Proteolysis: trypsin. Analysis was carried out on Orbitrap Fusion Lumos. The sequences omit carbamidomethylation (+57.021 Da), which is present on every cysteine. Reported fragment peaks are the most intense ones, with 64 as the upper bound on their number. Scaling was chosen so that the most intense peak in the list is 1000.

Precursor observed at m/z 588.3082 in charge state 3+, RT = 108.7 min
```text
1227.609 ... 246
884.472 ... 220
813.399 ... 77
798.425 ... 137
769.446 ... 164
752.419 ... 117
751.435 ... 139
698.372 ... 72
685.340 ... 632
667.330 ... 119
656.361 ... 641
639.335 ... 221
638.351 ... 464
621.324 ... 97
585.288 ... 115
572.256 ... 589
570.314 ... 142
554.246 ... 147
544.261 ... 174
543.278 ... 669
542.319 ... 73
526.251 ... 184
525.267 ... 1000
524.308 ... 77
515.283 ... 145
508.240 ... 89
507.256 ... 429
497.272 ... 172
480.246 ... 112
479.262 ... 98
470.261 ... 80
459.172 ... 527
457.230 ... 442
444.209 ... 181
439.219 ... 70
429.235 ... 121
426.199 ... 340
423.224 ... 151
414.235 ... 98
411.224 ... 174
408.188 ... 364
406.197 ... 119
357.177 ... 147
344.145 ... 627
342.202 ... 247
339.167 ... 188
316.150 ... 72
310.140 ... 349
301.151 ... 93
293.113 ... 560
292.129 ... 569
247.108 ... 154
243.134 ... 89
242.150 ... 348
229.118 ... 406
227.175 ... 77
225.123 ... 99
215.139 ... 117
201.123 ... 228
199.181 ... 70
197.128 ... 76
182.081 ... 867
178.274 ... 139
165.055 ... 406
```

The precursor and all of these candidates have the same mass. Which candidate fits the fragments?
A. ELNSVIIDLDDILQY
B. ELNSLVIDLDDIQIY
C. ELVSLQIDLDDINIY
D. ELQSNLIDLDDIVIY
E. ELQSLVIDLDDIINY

A
Number of matched b and y ions: 11 for A, 9 for B, 5 for C, 5 for D and 2 for E.

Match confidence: high, 99%
Labelled peaks: 182.081: y1 | 310.140: y2 | 423.224: y3 | 243.134: b2 | 357.177: b3 | 444.209: b4 | 543.278: b5 | 656.361: b6 | 769.446: b7 | 884.472: b8 | 1227.609: b11 | 292.129: y2-18 | 293.113: y2-17 | 406.197: y3-17 | 225.123: b2-18 | 339.167: b3-18 | 426.199: b4-18 | 525.267: b5-18 | 526.251: b5-17 | 638.351: b6-18 | 639.335: b6-17 | 751.435: b7-18 | 752.419: b7-17 | 215.139: a2 | 515.283: a5 | 199.181: II-28 internal | 201.123: ID-28 internal | 227.175: II internal | 229.118: ID internal | 242.150: LQ internal | 301.151: NSV internal | 342.202: IID internal | 344.145: DLD internal | 414.235: LNSV internal | 457.230: IDLD internal | 459.172: DLDD internal | 470.261: DILQ internal